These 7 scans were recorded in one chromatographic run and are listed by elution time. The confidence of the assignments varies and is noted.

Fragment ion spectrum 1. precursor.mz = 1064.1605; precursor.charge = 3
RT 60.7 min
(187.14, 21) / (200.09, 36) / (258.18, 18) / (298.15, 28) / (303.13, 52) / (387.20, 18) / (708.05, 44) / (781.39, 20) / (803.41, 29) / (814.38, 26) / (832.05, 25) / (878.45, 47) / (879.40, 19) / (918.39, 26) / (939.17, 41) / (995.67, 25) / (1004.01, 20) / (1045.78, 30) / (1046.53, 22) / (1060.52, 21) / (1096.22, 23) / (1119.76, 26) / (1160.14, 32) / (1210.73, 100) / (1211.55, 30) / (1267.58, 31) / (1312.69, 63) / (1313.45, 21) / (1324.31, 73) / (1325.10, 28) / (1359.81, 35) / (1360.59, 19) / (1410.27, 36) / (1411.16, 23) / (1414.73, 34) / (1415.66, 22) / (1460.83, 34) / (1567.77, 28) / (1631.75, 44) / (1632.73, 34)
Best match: AAGATTANITQAIEQMRGGESVN[Deamidated]DQGAEDQR, probability 0.70; or AAGATTANITQAIEQ[Deamidated]MRGGESVNDQGAEDQR, probability 0.25
The doubt is over which residue is modified.
Observed mass: 3189.460 Da
Interpreted peaks, taking the likeliest candidate:
y22 2+: 1210.73
y24 2+: 1324.31
y2: 303.13
y17 2+: 939.17
b3: 200.09
y26 2+: 1410.27
y25 2+: 1359.81
y27 2+: 1460.83
y21 2+: 1160.14
y23 2+: 1267.58
y7: 803.41
y8: 918.39
y20 2+: 1096.22
y19 2+: 1060.52
y18 2+: 1004.01

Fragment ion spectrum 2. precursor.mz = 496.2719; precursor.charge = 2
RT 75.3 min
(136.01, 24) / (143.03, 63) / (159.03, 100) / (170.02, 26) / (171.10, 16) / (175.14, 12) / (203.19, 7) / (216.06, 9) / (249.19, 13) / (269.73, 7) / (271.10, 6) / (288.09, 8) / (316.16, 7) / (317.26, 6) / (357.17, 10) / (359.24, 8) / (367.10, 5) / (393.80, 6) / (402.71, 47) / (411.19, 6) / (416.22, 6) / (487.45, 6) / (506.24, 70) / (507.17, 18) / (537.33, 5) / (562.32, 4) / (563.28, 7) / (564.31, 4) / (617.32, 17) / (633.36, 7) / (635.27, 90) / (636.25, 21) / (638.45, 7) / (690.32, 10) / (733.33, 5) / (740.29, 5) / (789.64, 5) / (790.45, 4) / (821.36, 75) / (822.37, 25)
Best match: GLWEFRLA, probability 0.99
Chemical formula: C48H70N12O11 | Calculated mass: 990.5287 Da | Observed mass: 990.529 Da
Interpreted peaks:
imm W: 159.03
y5: 635.27
y6: 821.36
y4: 506.24
a2: 143.03
y6 13C: 822.37
y5 13C: 636.25
y4 13C: 507.17
y5-H2O: 617.32
b2: 171.10
b3: 357.17
y3: 359.24
b5: 633.36
y2: 203.19
y6 2+: 411.19
prec-H2O 2+: 487.45

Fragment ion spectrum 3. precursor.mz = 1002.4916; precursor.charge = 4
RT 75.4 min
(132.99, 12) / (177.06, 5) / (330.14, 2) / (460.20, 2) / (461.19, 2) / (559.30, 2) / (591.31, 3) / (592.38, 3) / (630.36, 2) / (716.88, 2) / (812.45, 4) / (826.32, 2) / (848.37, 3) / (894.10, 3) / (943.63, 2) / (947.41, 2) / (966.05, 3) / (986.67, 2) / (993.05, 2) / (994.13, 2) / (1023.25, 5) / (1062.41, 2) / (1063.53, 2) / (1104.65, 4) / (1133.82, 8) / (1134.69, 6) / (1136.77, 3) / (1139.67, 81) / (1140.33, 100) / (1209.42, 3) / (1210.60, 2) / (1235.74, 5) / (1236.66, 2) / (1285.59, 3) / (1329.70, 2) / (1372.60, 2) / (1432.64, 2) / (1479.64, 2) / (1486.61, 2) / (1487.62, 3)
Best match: no confident match
Observed mass: 4005.937 Da

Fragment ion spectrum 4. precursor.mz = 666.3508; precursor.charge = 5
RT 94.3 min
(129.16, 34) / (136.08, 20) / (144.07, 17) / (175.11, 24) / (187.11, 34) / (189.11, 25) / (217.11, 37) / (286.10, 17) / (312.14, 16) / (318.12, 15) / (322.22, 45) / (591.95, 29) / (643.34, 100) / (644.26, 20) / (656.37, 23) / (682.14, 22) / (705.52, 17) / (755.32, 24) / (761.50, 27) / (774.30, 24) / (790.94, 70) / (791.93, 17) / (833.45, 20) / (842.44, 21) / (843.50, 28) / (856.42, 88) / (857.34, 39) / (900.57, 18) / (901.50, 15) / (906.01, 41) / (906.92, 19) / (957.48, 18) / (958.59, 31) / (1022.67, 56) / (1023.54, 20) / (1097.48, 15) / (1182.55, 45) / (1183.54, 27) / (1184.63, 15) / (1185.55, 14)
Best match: DTLTDK[Acetyl]IAGLDVGADDYLVKPFALEELHAR, probability 0.25; or anything else, probability 0.75
Observed mass: 3326.718 Da
Interpreted peaks:
y18 2+: 1022.67
y10: 1182.55
b2: 217.11
y16 2+: 958.59
y10 2+: 591.95
y14 2+: 843.50
y10 13C: 1183.54
a2: 189.11
y1: 175.11
b15-H2O 2+: 755.32
y18 3+: 682.14
imm Y: 136.08
b9: 957.48
b8: 900.57
y12 2+: 705.52
b3-H2O: 312.14

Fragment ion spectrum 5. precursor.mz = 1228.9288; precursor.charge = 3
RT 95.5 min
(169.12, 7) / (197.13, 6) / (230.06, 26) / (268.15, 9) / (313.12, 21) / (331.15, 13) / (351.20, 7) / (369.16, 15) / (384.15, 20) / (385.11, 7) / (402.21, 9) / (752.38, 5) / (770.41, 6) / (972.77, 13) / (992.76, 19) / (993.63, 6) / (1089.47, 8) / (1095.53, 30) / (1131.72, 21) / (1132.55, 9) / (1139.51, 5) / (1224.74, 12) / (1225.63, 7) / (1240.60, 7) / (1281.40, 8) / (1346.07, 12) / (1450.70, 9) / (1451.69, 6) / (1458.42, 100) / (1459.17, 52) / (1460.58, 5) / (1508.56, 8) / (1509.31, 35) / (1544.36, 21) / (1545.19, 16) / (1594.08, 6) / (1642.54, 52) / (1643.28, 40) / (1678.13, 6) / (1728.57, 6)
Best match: TQTAPVATPQELAN[Deamidated]YDAIIFGTPTRFGNMSGQMR, probability 0.25; or TQTAPVATPQELANYDAIIFGTPTRFGN[Deamidated]MSGQMR, probability 0.05; or TQTAPVATPQELANYDAIIFGTPTRFGNMSGQ[Deamidated]MR, probability 0.05; or anything else, probability 0.65
The doubt is over which residue is modified.
Observed mass: 3683.765 Da
Interpreted peaks, taking the likeliest candidate:
y26 2+: 1458.42
y30 2+: 1642.54
y30 3+: 1095.53
b2: 230.06
b3-H2O: 313.12
y28 2+: 1544.36
y20 2+: 1131.72
b4-H2O: 384.15
y18 2+: 992.76
y26 3+: 972.77
b3: 331.15
y24 2+: 1346.07
y22 2+: 1224.74
b4: 402.21
y30-H2O 3+: 1089.47
y23 2+: 1281.40
y27 2+: 1508.56
y31 2+: 1678.13
y32 2+: 1728.57
y29 2+: 1594.08
b8: 770.41
b8-H2O: 752.38

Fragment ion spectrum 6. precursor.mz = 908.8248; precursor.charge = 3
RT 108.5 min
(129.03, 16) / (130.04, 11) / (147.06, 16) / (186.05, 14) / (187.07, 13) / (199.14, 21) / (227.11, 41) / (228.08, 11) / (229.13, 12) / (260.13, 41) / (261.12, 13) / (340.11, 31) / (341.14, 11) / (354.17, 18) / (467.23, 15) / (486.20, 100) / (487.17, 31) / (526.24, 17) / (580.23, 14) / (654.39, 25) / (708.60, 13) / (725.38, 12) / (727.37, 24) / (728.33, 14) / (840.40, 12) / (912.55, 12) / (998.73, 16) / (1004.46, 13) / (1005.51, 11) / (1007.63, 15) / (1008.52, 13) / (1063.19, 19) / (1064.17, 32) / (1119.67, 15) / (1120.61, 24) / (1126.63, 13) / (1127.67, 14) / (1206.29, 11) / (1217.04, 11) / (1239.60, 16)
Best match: TDHILFIASGAFQIAKPSDLIPELQ, probability 0.90
Chemical formula: C126H198N30O37 | Calculated mass: 2723.4534 Da | Observed mass: 2723.453 Da
Interpreted peaks:
y4: 486.20
y2: 260.13
y4 13C: 487.17
b21 2+ or y21-H2O 2+: 1120.61
b6: 727.37
b2-H2O: 199.14
b3: 354.17
y1-H2O: 129.03
y1: 147.06
b4: 467.23
b6 13C: 728.33
b5: 580.23
b11: 1126.63
b7: 840.40

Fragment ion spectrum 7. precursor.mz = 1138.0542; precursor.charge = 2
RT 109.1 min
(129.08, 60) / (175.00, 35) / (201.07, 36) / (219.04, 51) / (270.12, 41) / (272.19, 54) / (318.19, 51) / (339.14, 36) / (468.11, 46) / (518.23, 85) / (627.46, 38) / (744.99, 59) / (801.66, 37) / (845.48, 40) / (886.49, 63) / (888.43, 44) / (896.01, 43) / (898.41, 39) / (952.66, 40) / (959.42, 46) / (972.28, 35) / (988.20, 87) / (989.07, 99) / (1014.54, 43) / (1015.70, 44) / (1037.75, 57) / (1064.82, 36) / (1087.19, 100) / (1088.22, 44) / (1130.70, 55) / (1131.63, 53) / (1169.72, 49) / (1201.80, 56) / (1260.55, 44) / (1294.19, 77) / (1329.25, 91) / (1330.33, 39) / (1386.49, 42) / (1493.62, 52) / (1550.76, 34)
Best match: TPVADSEADKETAAAALDKTNR selected as M+1, probability 0.80; or anything else, probability 0.20
Observed mass: 2274.094 Da (M+1 peak)
Interpreted peaks:
y21 2+: 1087.19
y19 2+: 989.07
y4: 518.23
y9: 959.42
y8: 888.43
y12: 1260.55
y17 2+: 896.01
b10: 1014.54
b14: 1386.49
a3: 270.12
y1: 175.00

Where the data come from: Digestion was done with trypsin. How were the spectra acquired? On Orbitrap Fusion, using HCD. MS2 resolution: low (0.5 m/z tolerance).